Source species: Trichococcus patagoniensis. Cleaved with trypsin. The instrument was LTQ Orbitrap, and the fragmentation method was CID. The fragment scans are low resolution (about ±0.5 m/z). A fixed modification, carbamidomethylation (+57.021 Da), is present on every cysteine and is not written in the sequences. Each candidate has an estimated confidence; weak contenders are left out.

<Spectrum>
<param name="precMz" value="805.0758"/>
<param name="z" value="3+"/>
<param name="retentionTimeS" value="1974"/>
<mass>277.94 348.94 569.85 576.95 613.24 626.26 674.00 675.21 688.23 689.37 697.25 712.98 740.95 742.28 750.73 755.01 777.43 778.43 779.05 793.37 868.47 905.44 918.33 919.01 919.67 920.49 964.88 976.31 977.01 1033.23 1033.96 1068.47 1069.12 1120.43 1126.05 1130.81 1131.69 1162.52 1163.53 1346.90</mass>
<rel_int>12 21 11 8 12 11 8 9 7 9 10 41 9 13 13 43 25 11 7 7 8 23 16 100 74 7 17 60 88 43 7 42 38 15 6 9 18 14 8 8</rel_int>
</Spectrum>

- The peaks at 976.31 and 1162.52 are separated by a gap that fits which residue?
  The step is 186.21; tryptophan (W) has residue mass 186.08 and matches it.

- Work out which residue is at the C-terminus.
  Arginine, written R.

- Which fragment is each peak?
  919.01 [y14++] | 976.31 [y7] | 1033.23 [y16++] | 755.01 [b13++] | 1068.47 [y17++] | 712.98 [y17+++] | 777.43 [y5] | 905.44 [y6] | 348.94 [b3] | 964.88 [b16++] | 1120.43 [b18++ or b10-H2O] | 1162.52 [y8] | 742.28 [y11++] | 750.73 [y18+++] | 277.94 [b2] | 613.24 [y14+++] | 569.85 [b10++] | 626.26 [b11++] | 778.43 [y5 iso1] | 689.37 [y16+++] | 674.00 [y10++] | 1163.53 [y8 iso1] | 576.95 [b5] | 1126.05 [y18++]

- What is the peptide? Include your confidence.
    YNAIDPQKHALWAKYEYFR (confidence 0.99)

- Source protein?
  Aldehyde-alcohol dehydrogenase (C8U37_1337, A0A2T5I843), residues 757 to 775.

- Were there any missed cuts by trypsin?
  It contains 2, located after K8 and K14.

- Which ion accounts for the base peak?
  m/z 919.01 represents y14++, namely the last 14 residues (PQKHALWAKYEYFR), charge 2+.